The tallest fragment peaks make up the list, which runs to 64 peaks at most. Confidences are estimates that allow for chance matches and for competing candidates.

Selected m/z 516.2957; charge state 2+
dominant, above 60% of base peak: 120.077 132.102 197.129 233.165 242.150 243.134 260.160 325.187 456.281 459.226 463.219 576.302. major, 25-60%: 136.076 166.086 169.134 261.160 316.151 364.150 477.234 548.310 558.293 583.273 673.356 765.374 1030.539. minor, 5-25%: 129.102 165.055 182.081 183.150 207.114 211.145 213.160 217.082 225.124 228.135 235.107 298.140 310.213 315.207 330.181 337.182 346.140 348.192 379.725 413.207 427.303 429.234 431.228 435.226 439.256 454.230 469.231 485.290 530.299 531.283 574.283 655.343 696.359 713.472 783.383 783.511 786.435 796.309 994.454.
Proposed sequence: IFSEVPVQL (99%)
Modifications: none
Molecular formula: C49H78N10O14
Precursor error: +6.7 ppm
Share of listed intensity explained: 70%
Bond coverage: 7 of 8
Protein match: Calpain-6 (CAPN6, Q9Y6Q1)
Protein's organism: Homo sapiens
Measured neutral mass: 1030.577 Da
Residues the ladder does not order: I1-F2
Marked peaks: 132.102 (y1) | 169.134 (internal VP-CO) | 197.129 (internal VP) | 207.114 (internal FS-CO) | 217.082 (internal SE) | 228.135 (internal VQ) | 233.165 (a2) | 235.107 (internal FS) | 242.150 (y2-H2O) | 243.134 (y2-NH3) | 260.160 (y2) | 261.160 (b2) | 298.140 (internal SEV-H2O) | 316.151 (internal SEV) | 325.187 (internal PVQ) | 330.181 (b3-H2O) | 346.140 (internal FSE-H2O) | 348.192 (b3) | 364.150 (internal FSE) | 439.256 (y4-NH3) | 456.281 (y4) | 459.226 (b4-H2O) | 463.219 (internal FSEV) | 477.234 (b4) | 548.310 (a5) | 558.293 (b5-H2O) | 576.302 (b5) | 655.343 (b6-H2O) | 673.356 (b6)

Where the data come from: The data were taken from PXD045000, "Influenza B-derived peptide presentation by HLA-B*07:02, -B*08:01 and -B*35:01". Sample species: Homo sapiens. The peptides were measured without protease digestion. Mass spectrometer: Q Exactive.